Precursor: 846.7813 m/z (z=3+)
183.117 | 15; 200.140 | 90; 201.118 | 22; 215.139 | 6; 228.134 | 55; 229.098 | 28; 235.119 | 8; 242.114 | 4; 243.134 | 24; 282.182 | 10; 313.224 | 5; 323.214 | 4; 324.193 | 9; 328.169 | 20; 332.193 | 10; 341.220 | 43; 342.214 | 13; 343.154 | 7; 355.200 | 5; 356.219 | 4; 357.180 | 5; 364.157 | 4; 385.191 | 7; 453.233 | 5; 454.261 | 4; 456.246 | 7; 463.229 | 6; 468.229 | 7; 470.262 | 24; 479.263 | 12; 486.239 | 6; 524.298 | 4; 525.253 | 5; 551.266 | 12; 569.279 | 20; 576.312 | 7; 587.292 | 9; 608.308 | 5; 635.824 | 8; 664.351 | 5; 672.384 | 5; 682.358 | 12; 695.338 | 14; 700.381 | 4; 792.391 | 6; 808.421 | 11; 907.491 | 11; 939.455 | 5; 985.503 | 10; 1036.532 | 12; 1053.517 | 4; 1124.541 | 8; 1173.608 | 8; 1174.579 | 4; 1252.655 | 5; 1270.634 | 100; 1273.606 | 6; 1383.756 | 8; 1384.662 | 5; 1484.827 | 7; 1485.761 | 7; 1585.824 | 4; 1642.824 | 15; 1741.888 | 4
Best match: NLIEVPMVGTTIPHEVLSEFGGAK - very strong, 99%
Mods: none
Theoretical neutral mass: 2537.3200 Da
Precursor error: +0.8 ppm
Intensity explained: 69%
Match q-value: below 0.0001
Protein: Small ribosomal subunit protein uS5 (rpsE, P66581)
Protein positions: 69-92
Observed mass: 2537.322 Da
Order not shown by the fragments: N1-L2, P6-M7, T10-I12, G21-K24
Marked peaks:
183.117 | 15 ?; 200.140 | 90 a2; 201.118 | 22 ?; 215.139 | 6 int(TI); 228.134 | 55 b2; 229.098 | 28 ?; 235.119 | 8 int(PH); 242.114 | 4 ?; 243.134 | 24 int(IE); 282.182 | 10 ?; 313.224 | 5 a3; 323.214 | 4 b3-H2O; 324.193 | 9 b3-NH3; 328.169 | 20 int(VPM); 332.193 | 10 y4; 341.220 | 43 b3; 342.214 | 13 ?; 343.154 | 7 ?; 355.200 | 5 ?; 356.219 | 4 int(LIE); 357.180 | 5 ?; 364.157 | 4 ?; 385.191 | 7 int(PMVG); 453.233 | 5 b4-NH3; 454.261 | 4 ?; 456.246 | 7 ?; 463.229 | 6 int(PHEV); 468.229 | 7 ?; 470.262 | 24 b4; 479.263 | 12 y5; 486.239 | 6 int(PMVGT); 524.298 | 4 ?; 525.253 | 5 ?; 551.266 | 12 ?; 569.279 | 20 ?; 576.312 | 7 int(PHEVL); 587.292 | 9 y11++; 608.308 | 5 y6; 635.824 | 8 y12++; 664.351 | 5 ?; 672.384 | 5 ?; 682.358 | 12 ?; 695.338 | 14 y7; 700.381 | 4 ?; 792.391 | 6 ?; 808.421 | 11 y8; 907.491 | 11 y9; 939.455 | 5 ?; 985.503 | 10 y19++; 1036.532 | 12 y10; 1053.517 | 4 ?; 1124.541 | 8 ?; 1173.608 | 8 y11; 1174.579 | 4 ?; 1252.655 | 5 y12-H2O; 1270.634 | 100 y12; 1273.606 | 6 ?; 1383.756 | 8 ?; 1384.662 | 5 ?; 1484.827 | 7 ?; 1485.761 | 7 b14-NH3; 1585.824 | 4 y15; 1642.824 | 15 y16; 1741.888 | 4 y17

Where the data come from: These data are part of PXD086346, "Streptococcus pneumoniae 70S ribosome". This sample is of Streptococcus pneumoniae TIGR4 origin. The sample: strain: TIGR4; material: purified 70S ribosome; extract: in-gel trypsin digest, three gel slices. Protein digestion was performed with trypsin. Acquired on Q Exactive HF.